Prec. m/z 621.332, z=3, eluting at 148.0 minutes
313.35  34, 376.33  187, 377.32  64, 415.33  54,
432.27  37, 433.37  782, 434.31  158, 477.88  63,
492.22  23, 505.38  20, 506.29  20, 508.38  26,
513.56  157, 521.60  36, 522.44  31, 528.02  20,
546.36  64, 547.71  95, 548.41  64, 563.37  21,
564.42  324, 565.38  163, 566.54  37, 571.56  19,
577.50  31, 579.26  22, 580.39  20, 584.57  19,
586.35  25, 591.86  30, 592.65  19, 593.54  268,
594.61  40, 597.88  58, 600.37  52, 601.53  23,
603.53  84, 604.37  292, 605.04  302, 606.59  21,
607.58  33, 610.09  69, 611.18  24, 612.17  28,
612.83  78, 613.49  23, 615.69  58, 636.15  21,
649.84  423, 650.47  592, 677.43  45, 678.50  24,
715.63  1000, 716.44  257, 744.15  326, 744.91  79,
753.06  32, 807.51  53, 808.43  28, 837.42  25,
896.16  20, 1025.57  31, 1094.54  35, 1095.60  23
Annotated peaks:
ion	m/z
y1	376.33
y2-H2O	415.33
y2	433.37
y2 iso1	434.31
b6²⁺	477.88
b7²⁺	513.56
y3-H2O	546.36
y3	564.42
b8²⁺	593.54
b9²⁺	649.84
y4	677.43
y4 iso1	678.50
b10²⁺	715.63
b11²⁺	744.15
b5	807.51
b5 iso1	808.43
y5	837.42
b7	1025.57
First choice: [+229.1629]-M[+15.9949]VMTVFAC[+57.0215]LMGK[+229.1629], probability 90%; else [+229.1629]-MVM[+15.9949]TVFAC[+57.0215]LMGK[+229.1629], probability 10%
Positional isomers that this scan does not fully resolve.
Chemical formula: C76[13C]8H142N16[15N]2O20S4
Calculated monoisotopic mass: 1860.9740 Da
Explained intensity: 56%
Cleavages seen: 7 of 11
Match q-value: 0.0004
Measured neutral mass: 1860.974 Da
Residues whose order the peaks leave open: M1-V5

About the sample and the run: Species: Homo sapiens. Cleavage enzyme: trypsin. The peptide ions were fragmented by CID; the mass spectrometer was Orbitrap Fusion Lumos. Expect fragment mass errors of up to 0.5 m/z.